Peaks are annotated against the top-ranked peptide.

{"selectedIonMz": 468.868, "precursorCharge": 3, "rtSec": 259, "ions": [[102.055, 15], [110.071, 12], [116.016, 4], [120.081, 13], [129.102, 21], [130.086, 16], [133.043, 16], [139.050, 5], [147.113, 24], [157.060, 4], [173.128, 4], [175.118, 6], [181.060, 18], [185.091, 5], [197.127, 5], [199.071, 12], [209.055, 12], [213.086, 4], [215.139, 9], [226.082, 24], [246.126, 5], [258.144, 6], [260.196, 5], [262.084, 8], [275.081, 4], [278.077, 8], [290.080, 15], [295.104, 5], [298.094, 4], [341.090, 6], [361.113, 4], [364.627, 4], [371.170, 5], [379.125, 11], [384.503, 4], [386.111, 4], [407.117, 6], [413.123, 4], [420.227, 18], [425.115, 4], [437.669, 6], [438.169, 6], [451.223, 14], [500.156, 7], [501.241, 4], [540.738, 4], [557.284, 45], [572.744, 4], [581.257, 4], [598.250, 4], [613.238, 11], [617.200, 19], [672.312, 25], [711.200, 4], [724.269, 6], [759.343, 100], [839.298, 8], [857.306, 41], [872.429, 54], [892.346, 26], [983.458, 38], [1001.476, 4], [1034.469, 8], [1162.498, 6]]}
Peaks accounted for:
102.055: a1
110.071: immonium H
129.102: y1-H2O
130.086: y1-NH3
133.043: immonium C(cam)
147.113: y1
226.082: b2-H2O
260.196: y2
262.084: C(+57.02)E-CO internal
275.081: NC(+57.02) internal
290.080: C(+57.02)E internal
371.170: y6-H2O++
386.111: b3-H2O
413.123: DHC(+57.02) internal
420.227: y3
500.156: SDHC(+57.02) internal
501.241: y8++
557.284: y4
572.744: y9-NH3++
581.257: y9++
672.312: y5
759.343: y6
872.429: y7
983.458: y8-H2O
1001.476: y8
Call: ENC(+57.02)ELSDHC(+57.02)IK, 0.99
Formula: C55H89N17O22S2
Monoisotopic mass: 1403.5810 Da
Explained intensity: 59%
Precursor neutral mass: 1403.582 Da
Order not shown by the fragments: E1-N2

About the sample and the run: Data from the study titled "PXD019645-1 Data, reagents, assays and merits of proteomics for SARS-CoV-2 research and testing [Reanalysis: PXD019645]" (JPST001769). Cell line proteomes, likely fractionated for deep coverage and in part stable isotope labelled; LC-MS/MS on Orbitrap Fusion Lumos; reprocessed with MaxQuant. Protease: trypsin. The mass spectrometer was Orbitrap Fusion Lumos.